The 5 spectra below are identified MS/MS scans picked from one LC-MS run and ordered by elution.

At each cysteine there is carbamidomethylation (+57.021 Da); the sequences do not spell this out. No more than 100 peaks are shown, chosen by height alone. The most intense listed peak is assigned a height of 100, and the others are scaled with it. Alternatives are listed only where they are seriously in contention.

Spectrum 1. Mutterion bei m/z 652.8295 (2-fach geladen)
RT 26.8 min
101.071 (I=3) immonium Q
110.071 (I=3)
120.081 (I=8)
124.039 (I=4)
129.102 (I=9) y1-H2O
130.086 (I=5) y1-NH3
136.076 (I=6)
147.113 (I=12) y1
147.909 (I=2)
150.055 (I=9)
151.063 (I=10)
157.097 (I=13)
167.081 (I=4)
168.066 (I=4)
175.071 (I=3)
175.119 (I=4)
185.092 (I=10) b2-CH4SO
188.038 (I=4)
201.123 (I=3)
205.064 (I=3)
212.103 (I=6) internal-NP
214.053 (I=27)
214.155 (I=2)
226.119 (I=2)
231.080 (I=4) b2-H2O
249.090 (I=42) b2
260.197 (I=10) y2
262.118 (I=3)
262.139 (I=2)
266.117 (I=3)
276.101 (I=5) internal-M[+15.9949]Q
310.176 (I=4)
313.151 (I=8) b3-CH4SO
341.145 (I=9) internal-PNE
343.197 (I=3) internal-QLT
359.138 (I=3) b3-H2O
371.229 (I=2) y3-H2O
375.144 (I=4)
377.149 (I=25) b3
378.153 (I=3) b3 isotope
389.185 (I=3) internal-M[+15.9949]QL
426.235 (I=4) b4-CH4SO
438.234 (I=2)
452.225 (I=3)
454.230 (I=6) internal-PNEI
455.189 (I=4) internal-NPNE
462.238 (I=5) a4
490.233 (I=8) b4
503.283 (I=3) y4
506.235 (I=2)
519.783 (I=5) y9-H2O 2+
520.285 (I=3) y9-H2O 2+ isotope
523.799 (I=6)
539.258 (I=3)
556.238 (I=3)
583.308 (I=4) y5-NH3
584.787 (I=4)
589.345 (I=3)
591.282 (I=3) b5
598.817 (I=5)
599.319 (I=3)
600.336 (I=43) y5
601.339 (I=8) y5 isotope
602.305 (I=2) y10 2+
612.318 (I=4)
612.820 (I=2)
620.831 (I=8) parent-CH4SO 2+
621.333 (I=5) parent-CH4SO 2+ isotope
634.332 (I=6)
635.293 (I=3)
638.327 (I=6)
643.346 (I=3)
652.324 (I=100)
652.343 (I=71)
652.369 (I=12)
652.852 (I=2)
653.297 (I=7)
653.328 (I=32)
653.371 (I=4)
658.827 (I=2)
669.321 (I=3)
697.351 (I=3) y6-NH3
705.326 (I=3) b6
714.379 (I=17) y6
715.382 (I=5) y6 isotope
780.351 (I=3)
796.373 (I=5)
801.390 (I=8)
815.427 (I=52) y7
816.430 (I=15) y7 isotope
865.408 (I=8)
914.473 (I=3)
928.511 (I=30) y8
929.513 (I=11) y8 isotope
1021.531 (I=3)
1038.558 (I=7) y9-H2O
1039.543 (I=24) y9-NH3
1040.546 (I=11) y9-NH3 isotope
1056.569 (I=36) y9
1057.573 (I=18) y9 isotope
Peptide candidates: {"TM[+15.9949]QLTNPNEIK": "99%"}
PTMs: oxidation on M2
Calculated mass: 1303.6442 Da
Precursor neutral mass: 1303.644 Da

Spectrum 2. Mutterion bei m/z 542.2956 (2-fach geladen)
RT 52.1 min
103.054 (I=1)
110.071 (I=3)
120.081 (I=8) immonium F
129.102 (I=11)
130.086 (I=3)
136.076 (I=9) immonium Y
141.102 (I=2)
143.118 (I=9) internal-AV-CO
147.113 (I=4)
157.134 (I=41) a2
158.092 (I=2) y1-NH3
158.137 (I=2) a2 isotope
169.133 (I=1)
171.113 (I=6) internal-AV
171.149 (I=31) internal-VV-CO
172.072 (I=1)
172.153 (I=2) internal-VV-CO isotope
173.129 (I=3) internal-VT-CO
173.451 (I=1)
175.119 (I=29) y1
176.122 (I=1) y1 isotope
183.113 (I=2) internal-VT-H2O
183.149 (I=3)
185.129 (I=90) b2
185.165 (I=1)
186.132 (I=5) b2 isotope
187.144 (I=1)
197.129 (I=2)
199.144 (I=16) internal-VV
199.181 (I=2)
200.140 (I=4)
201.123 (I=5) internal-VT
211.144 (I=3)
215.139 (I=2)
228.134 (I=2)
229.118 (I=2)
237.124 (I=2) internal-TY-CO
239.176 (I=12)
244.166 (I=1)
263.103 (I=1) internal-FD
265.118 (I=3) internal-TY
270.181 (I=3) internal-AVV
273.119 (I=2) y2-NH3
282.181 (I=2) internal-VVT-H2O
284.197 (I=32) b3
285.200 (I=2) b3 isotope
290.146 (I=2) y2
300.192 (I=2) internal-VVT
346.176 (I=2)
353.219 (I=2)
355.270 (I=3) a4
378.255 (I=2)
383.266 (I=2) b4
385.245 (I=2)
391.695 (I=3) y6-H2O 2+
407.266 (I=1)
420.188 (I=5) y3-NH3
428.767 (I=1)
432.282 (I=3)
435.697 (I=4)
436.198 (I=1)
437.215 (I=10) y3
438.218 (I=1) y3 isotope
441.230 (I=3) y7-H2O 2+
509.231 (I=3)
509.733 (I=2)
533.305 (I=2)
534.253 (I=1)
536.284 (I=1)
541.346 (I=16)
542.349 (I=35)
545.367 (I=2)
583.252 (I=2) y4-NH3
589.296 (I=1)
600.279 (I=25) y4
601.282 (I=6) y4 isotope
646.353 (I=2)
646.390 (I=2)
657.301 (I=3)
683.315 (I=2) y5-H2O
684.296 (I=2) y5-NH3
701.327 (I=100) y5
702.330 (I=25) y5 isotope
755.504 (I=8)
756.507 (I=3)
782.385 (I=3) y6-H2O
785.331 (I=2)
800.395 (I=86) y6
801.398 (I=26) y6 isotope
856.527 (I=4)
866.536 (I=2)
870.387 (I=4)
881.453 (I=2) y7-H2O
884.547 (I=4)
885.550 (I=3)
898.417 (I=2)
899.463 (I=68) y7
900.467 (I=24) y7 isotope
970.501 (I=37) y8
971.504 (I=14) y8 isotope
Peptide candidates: {"IAVVTYFDR": "99%"}
PTMs: none
Calculated mass: 1082.5760 Da
Precursor neutral mass: 1082.577 Da

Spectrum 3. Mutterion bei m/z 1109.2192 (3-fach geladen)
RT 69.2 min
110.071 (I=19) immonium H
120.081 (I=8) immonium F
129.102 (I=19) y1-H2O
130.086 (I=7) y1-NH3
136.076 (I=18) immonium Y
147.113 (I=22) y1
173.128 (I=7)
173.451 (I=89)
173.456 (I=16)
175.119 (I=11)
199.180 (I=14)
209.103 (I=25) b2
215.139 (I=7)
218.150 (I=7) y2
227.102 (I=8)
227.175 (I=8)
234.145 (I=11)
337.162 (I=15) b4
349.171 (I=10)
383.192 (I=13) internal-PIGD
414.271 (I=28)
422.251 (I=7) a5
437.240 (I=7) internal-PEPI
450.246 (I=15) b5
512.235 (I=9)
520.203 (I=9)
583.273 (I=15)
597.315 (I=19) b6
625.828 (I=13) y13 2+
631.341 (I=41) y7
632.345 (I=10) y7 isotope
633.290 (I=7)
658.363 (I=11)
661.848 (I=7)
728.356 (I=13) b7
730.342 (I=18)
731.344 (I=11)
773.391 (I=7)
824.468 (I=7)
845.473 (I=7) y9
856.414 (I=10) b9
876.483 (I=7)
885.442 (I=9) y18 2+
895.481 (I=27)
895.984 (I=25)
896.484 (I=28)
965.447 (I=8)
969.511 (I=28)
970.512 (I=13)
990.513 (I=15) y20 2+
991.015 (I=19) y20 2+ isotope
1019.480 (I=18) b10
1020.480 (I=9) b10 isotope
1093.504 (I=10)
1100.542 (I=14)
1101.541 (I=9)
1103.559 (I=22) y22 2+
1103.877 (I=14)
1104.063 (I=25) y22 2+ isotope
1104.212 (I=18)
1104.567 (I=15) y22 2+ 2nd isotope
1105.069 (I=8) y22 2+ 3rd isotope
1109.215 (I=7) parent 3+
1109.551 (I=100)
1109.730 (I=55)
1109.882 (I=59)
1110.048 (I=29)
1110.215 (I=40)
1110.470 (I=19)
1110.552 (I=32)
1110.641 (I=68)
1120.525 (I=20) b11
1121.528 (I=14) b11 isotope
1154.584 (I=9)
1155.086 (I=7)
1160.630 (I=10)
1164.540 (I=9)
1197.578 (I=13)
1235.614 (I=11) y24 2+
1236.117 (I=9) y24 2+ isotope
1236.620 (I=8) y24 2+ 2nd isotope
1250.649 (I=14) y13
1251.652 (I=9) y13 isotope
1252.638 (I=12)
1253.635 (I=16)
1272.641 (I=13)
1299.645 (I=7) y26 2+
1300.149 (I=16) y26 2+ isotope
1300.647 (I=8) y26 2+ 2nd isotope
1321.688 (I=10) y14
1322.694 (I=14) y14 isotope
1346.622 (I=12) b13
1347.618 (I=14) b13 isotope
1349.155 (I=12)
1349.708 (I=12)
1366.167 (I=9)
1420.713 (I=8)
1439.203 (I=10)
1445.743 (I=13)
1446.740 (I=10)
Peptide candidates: {"HAGAIFMGAYTPEPIGDYIAGPNHTLPTGGTAK": "99%"}
PTMs: none
Calculated mass: 3324.6237 Da
Precursor neutral mass: 3324.636 Da

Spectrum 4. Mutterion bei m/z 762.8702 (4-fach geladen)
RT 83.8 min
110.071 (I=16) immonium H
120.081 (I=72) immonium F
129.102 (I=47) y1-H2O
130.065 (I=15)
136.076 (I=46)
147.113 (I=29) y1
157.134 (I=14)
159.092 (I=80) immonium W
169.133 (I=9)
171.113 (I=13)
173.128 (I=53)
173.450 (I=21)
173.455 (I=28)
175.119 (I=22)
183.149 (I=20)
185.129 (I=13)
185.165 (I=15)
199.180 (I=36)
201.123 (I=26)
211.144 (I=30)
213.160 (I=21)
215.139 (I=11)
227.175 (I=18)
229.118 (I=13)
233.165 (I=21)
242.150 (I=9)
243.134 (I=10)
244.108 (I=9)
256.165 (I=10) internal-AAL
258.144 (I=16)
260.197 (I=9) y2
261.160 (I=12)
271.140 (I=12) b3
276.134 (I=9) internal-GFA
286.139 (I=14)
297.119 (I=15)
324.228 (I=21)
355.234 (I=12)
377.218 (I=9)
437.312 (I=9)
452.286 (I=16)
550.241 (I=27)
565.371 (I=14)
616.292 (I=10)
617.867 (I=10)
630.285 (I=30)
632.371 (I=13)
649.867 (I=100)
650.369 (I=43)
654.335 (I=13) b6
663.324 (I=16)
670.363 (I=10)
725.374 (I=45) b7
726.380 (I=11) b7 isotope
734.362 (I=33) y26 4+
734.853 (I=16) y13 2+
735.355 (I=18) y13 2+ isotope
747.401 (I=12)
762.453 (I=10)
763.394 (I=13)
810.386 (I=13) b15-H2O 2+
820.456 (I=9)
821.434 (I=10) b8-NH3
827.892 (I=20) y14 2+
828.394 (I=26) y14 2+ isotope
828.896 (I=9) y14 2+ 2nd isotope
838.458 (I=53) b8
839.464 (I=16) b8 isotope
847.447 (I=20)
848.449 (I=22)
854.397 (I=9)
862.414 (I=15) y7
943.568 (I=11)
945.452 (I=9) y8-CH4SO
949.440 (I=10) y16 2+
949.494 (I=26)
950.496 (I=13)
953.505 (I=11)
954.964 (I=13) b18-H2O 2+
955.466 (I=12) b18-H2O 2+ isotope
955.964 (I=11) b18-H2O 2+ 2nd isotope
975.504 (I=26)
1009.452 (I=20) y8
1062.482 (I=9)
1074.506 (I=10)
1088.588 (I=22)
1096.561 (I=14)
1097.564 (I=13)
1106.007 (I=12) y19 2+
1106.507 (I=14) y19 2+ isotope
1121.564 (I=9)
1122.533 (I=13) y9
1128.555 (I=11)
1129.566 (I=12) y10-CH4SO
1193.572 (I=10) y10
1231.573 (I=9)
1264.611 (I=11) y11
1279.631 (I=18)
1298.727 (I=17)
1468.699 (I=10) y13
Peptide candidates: {"NGVFHVALPTDGWWGFAALM[+15.9949]DDDEKIK": "99%"}
PTMs: oxidation on M20
Calculated mass: 3047.4487 Da
Precursor neutral mass: 3047.452 Da

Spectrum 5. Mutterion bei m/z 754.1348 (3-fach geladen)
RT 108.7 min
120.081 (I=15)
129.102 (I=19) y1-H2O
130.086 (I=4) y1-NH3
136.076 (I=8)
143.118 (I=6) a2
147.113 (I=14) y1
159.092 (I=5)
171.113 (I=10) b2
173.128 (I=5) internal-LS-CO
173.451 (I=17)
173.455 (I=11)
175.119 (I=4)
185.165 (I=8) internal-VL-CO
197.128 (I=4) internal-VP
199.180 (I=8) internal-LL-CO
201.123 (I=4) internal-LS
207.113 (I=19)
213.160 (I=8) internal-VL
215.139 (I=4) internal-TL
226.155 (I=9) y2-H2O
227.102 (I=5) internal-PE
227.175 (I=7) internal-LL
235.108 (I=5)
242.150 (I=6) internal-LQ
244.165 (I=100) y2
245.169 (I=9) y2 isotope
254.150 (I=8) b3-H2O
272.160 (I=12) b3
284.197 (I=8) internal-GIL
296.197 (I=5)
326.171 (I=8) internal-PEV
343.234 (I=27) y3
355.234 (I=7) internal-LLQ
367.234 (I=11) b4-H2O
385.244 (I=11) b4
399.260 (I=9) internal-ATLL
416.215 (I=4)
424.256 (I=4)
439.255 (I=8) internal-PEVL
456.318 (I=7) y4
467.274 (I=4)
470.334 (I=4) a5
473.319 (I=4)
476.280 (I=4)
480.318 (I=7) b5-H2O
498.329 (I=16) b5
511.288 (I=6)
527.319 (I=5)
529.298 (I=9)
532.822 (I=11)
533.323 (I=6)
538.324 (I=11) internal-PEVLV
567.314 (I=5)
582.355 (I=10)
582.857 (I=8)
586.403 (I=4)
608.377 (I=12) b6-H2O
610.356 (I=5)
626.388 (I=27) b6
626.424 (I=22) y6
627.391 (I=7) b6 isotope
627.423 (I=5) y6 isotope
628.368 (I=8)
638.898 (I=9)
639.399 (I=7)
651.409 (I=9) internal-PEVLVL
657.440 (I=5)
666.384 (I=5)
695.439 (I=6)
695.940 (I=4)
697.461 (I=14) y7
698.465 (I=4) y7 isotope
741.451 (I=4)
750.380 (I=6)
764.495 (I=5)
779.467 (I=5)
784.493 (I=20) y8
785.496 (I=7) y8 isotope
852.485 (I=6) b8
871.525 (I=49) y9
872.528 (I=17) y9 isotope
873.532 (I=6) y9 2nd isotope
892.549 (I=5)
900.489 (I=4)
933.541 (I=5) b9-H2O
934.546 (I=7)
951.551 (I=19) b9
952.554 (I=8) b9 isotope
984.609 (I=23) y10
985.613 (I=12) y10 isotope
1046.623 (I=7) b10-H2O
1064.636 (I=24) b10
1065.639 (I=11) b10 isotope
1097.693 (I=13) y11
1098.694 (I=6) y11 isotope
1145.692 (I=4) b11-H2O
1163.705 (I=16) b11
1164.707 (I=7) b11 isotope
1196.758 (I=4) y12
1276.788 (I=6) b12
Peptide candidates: {"VATLLQPEVLVLLSSAGILVPK": "99%"}
PTMs: none
Calculated mass: 2259.3818 Da
Precursor neutral mass: 2259.383 Da

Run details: The study's record names Sulfurospirillum multivorans and Sulfurospirillum cavolei NBRC 109482. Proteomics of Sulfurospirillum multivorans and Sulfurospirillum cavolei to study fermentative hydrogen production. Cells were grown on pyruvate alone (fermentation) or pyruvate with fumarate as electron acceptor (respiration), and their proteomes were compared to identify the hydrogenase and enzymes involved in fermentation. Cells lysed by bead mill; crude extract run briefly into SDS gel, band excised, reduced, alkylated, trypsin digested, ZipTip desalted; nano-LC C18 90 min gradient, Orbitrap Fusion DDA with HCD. Sample conditions: material: cells; extract: crude extract, short SDS gel cleanup. Proteins were subjected to digestion with trypsin. MS instrument: Orbitrap Fusion | fragmentation: HCD.